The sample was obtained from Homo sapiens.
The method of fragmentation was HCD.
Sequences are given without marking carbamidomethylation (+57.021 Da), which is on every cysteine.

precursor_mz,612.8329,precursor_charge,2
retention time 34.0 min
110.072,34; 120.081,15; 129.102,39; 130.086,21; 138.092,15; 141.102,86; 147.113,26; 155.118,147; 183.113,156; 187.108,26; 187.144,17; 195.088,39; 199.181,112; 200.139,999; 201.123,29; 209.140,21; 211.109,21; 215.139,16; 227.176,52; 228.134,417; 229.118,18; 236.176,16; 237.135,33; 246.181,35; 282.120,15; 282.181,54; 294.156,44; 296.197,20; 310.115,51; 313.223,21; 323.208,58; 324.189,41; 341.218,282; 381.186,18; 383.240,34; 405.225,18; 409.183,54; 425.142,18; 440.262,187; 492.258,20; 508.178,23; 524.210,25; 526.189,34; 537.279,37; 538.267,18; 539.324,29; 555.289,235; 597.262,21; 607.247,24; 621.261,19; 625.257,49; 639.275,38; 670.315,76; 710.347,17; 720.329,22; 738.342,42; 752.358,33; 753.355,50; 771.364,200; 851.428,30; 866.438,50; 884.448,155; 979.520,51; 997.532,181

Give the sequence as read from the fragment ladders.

Charge 2+ and m/z 612.8329 put the neutral mass of the precursor at 1223.651 Da.

In the y series, reading runs from the C-terminus and begins at water plus a proton (19.018):
y1 147.113: +128.095 = K
y2 246.181: +99.068 = V
y3 383.240: +137.059 = H
y4 440.262: +57.022 = G
y5 555.289: +115.027 = a mass that would fit D
y6 670.315: +115.026 = D
y7 771.364: +101.049 = T
y8 884.448: +113.084 = L/I
y9 997.532: +113.084 = L/I
Step from the last y ion to MH+: 227.13 = possibly A + R, or L/I + N, or Q + V

Series: b; read from: N-terminus; start: a proton (1.007):
b2 228.134: +227.127 = possibly A + R, or L/I + N, or Q + V
b3 341.218: +113.084 = L/I

These singly charged ions give only part of the sequence: {227.127}LLTD{115.027}GHVK. Any L could be I.

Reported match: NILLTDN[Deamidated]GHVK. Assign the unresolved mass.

- NI: calculated 227.127, observed 227.127
- N[Deamidated]: calculated 115.027, observed 115.027
Total: 1223.651 Da calculated, 1223.651 Da from the precursor.

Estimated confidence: 99%
Assignments: {"imm. H": 110.072, "y(1)-H2O": 129.102, "y(1)-NH3": 130.086, "y(1)": 147.113, "int. LT-CO": 187.144, "int. GH": 195.088, "int. IL-CO": 199.181, "a(2)": 200.139, "int. HV-CO": 209.140, "b(2)-NH3": 211.109, "int. LT": 215.139, "int. IL": 227.176, "b(2)": 228.134, "int. HV": 237.135, "y(2)": 246.181, "int. GHV": 294.156, "int. N[Deamidated]GH": 310.115, "a(3)": 313.223, "b(3)-H2O": 323.208, "b(3)-NH3": 324.189, "b(3)": 341.218, "y(3)": 383.240, "int. N[Deamidated]GHV": 409.183, "int. DN[Deamidated]GH": 425.142, "y(4)": 440.262, "y(5)-NH3": 538.267, "y(5)": 555.289, "y(6)": 670.315, "y(7)-H2O": 753.355, "y(7)": 771.364, "y(8)-H2O": 866.438, "y(8)": 884.448, "y(9)-H2O": 979.520, "y(9)": 997.532}